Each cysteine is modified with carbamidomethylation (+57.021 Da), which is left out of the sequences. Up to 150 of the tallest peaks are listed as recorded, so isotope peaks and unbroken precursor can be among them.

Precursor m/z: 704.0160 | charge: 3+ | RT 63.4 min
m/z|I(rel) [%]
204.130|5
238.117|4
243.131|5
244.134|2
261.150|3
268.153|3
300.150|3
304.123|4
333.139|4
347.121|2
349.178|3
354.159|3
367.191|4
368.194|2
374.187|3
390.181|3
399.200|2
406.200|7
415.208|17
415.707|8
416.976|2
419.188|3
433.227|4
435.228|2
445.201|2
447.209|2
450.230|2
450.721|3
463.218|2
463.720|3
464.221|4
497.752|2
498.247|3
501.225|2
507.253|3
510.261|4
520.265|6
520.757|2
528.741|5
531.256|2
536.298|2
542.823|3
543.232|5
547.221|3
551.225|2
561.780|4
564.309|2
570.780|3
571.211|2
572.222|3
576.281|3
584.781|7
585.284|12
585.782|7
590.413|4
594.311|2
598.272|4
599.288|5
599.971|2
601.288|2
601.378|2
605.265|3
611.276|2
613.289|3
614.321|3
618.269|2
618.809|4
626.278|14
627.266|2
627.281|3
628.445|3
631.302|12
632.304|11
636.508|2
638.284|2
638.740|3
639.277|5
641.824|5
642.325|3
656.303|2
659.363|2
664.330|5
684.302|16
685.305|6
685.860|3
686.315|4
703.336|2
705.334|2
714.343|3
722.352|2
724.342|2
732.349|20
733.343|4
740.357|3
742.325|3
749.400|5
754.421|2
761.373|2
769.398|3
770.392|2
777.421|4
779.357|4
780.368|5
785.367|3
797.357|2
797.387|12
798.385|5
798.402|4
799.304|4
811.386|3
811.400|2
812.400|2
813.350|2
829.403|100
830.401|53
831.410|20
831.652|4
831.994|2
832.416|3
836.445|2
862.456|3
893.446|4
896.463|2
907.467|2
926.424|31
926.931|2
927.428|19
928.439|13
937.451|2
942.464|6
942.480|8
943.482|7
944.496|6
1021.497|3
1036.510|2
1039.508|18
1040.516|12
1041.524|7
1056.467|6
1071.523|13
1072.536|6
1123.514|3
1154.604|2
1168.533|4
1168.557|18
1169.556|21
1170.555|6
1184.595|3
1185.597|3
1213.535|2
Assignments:
204.130,y2
243.131,LE internal
300.150,PTT internal
367.191,y3
368.194,y3+i
399.200,b7^2
406.200,y7-H2O^2
415.208,y7^2
415.707,y7^2+i
463.720,b8^2
520.265,b9^2
571.211,b5
584.781,b10^2
613.289,y5-H2O
626.278,PTTYY internal
627.281,PTTYY internal+i
631.302,y5
684.302,b6
685.305,b6+i
686.315,b6+2i
714.343,y6-H2O
732.349,y6
740.357,b13^2
780.368,b7-NH3
797.387,b7
798.385,b7+i
811.386,y7-H2O
829.403,y7
830.401,y7+i
831.410,y7+2i
832.416,y7+3i
926.424,b8
927.428,b8+i
928.439,b8+2i
942.480,y8
943.482,y8+i
1021.497,b9-H2O
1039.508,b9
1040.516,b9+i
1041.524,b9+2i
1071.523,y9
1072.536,y9+i
1168.557,b10
1169.556,b10+i
1170.555,b10+2i
1184.595,y10
1185.597,y10+i
Candidates:
* FDGNHLLEIEIPTTYYGK	0.50
* FDGNHLLEIELPTTYYGK	0.50
Measured neutral mass: 2109.026 Da

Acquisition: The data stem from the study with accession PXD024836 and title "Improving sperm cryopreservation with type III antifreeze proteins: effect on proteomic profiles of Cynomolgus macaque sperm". Sample details: organism: Macaca fascicularis; material: sperm. Proteolysis was carried out with trypsin. Spectra were acquired on timsTOF Pro.